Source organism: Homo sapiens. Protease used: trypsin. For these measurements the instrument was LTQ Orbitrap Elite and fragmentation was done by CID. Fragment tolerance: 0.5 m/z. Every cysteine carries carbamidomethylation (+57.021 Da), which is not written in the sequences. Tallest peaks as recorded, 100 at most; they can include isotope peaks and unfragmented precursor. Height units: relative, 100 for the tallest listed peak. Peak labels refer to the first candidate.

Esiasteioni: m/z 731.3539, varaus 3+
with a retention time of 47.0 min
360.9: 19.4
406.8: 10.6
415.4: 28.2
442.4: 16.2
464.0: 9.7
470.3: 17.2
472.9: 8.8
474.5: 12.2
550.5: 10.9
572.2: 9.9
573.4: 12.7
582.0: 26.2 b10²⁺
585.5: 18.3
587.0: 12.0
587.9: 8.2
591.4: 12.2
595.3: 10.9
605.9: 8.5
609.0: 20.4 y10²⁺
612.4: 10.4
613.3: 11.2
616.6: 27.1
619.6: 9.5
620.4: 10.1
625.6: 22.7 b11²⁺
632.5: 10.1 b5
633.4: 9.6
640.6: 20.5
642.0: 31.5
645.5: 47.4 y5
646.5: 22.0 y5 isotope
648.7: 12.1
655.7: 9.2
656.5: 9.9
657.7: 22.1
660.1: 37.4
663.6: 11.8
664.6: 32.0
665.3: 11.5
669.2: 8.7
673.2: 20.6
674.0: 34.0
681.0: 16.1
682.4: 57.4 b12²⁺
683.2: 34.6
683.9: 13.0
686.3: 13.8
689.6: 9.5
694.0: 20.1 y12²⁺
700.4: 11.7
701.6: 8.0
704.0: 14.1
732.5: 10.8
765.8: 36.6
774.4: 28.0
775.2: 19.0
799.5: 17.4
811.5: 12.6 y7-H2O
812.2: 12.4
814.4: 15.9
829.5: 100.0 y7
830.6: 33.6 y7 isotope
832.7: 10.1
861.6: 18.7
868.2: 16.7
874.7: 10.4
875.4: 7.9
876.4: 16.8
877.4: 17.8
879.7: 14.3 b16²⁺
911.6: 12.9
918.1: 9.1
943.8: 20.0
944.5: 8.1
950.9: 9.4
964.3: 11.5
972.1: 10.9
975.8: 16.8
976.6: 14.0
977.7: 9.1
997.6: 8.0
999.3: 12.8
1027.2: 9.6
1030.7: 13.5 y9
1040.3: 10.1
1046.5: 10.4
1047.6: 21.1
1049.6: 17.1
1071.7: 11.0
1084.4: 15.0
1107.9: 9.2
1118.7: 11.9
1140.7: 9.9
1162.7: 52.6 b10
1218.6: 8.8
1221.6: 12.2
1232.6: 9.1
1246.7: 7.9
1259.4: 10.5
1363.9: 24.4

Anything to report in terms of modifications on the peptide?
No, there is none to report.

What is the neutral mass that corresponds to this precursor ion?
2191.040 Da, which is the difference m/z − 1.00728 multiplied by 3.

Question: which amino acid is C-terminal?
Lysine, i.e. K.

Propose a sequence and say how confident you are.
KTICESSGIWSNPSPICQK
Probability correct: 99%
Other candidates: none

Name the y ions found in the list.
y5, y7, y9, y10 and y12.

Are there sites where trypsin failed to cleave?
The sequence shows 1: after K1.